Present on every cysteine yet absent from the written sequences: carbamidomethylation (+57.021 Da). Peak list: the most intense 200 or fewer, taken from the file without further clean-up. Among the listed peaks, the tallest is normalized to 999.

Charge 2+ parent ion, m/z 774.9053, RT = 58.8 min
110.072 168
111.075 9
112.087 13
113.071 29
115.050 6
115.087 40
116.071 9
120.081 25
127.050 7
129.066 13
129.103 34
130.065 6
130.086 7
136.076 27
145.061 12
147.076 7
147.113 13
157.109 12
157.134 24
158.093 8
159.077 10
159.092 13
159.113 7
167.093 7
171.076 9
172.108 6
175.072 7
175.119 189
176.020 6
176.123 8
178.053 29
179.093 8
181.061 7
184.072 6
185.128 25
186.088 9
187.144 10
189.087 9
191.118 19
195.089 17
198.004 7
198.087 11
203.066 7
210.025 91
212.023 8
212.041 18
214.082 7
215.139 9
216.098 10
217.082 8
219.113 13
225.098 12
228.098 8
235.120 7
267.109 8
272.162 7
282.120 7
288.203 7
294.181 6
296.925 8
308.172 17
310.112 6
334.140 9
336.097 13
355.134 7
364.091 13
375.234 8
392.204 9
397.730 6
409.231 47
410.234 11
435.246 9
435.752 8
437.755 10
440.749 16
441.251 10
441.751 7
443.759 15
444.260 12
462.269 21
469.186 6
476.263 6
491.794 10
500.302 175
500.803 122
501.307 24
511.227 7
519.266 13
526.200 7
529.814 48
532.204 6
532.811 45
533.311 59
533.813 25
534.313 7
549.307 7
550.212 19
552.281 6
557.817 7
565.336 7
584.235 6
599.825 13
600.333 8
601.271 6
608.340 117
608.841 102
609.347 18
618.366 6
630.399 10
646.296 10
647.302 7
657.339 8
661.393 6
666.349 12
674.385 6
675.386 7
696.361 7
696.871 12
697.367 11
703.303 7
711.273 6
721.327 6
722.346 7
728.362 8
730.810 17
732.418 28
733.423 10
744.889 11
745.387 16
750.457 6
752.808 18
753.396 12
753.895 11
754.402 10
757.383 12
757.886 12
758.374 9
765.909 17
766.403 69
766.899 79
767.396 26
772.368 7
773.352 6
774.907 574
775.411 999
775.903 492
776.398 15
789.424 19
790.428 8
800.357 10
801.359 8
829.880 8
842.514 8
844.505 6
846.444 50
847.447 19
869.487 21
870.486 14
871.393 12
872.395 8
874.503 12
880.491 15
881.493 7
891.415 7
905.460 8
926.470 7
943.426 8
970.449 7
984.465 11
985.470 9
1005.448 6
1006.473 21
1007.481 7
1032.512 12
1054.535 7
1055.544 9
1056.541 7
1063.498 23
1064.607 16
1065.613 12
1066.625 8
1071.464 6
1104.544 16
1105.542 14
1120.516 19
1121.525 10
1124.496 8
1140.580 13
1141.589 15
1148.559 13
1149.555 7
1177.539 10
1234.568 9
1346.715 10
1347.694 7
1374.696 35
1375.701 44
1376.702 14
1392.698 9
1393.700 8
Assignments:
y1 175.12
y3 409.23
y4 565.34
y6²⁺ 375.23
y7²⁺ 443.76
y8²⁺ 500.30
y9²⁺ 557.82
y10²⁺ 608.34
b2 219.11
b3 334.14
b5 550.21
b7 800.36
b8 871.39
b10 1140.58
b12 1374.70
y1-H2O 157.11
y1-NH3 158.09
y3-NH3 392.20
y5-NH3 661.39
y7-NH3 869.49
y7-NH3²⁺ 435.25
y8-NH3²⁺ 491.79
y9-NH3²⁺ 549.31
y10-NH3²⁺ 599.83
y11-NH3²⁺ 657.34
b5-H2O 532.20
a2 191.12
a7 772.37
p²⁺ 774.91
AL-CO internal 157.13
AL internal 185.13
DT-CO internal 189.09
DT internal 217.08
PH internal 235.12
H immonium 110.07
R-NH3 immonium 112.09
F immonium 120.08
H immonium iso1 111.08
y1 iso1 176.12
y3 iso1 410.23
y7-NH3²⁺ iso1 435.75
y7²⁺ iso1 444.26
y8²⁺ iso1 500.80
y8²⁺ iso2 501.31
y10²⁺ iso1 608.84
y10²⁺ iso2 609.35
p²⁺ iso1 775.41
b7 iso1 801.36
y7-NH3 iso1 870.49
b8 iso1 872.40
b10 iso1 1141.59
b12 iso1 1375.70
b12 iso2 1376.70
Sequence: AFDTDIHALRPHR
How sure: high
Modifications: none; Molecular formula: C68H105N23O19; Calculated mass: 1547.7957 Da; Precursor error: +0.2 ppm; Share of listed intensity explained: 56%; From protein: Histidine ammonia-lyase (HAL, P42357); Location: 347-359

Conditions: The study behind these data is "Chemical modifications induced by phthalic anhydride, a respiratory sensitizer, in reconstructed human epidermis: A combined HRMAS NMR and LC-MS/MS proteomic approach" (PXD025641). The sample was taken from Homo sapiens. The sample: material: reconstructed human epidermis. Enzyme: trypsin. Mass spectrometer: Q Exactive HF.